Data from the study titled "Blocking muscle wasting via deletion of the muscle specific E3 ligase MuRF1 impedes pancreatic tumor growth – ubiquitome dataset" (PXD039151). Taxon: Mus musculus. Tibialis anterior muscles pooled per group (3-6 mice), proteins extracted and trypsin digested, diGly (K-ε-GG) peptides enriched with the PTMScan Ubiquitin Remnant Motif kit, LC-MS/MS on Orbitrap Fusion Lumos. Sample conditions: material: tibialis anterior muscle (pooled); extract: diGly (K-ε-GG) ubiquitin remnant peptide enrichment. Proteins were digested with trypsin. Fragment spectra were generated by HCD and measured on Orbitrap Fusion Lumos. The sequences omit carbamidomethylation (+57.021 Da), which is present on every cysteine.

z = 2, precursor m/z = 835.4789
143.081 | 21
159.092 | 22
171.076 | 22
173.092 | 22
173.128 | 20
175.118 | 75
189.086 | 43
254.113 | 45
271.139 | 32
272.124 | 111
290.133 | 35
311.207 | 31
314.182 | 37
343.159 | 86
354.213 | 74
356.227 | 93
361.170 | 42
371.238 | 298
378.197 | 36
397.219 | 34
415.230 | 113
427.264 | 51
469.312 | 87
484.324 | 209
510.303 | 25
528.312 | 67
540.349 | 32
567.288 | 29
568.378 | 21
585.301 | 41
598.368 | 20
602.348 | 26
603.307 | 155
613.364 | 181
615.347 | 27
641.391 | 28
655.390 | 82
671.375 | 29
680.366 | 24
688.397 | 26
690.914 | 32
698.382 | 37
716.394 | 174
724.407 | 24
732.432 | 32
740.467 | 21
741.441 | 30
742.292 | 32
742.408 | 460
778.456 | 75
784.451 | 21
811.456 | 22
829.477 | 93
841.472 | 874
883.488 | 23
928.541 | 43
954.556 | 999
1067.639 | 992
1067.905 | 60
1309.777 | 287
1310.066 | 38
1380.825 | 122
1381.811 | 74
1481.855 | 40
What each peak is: 175.12 is y_1 +R | 371.24 is y_3 +PV | 484.32 is y_4 +L | 613.36 is y_5 +E | 742.41 is y_6 +E | 841.47 is y_7 +V | 954.56 is y_8 +I | 1067.64 is y_9 +L | 1309.78 is y_10 +K[GG] | 655.39 is y_10^2+ | 1380.83 is y_11 +A | 690.91 is y_11^2+ | 1481.86 is y_12 +T | 741.44 is y_12^2+ | 189.09 is b_2 +TS | 290.13 is b_3 +T | 361.17 is b_4 +A | 603.31 is b_5 +K[GG] | 716.39 is b_6 +L | 829.48 is b_7 +I | 928.54 is b_8 +V | 354.21 is y_3-17 | 732.43 is y_12-18^2+ | 171.08 is b_2-18 | 272.12 is b_3-18 | 343.16 is b_4-18 | 585.30 is b_5-18 | 698.38 is b_6-18 | 811.46 is b_7-18 | 688.40 is a_6 | 173.09 is internal TA | 314.18 is internal AK[GG] | 356.23 is internal K[GG]L | 397.22 is internal TAK[GG]-18 | 415.23 is internal TAK[GG] | 427.26 is internal AK[GG]L | 469.31 is internal K[GG]LI | 528.31 is internal TAK[GG]L | 540.35 is internal AK[GG]LI | 568.38 is internal K[GG]LIV
Peptide: TSTAK[GG]LIVEELPVR
Est. probability: 99%
Modifications: a diglycine remnant of ubiquitin on K5; Share of listed intensity explained: 89%; Cleavages seen: 11 of 13; From protein: Titin (Ttn, A2ASS6); Organism: Mus musculus; Precursor neutral mass: 1668.943 Da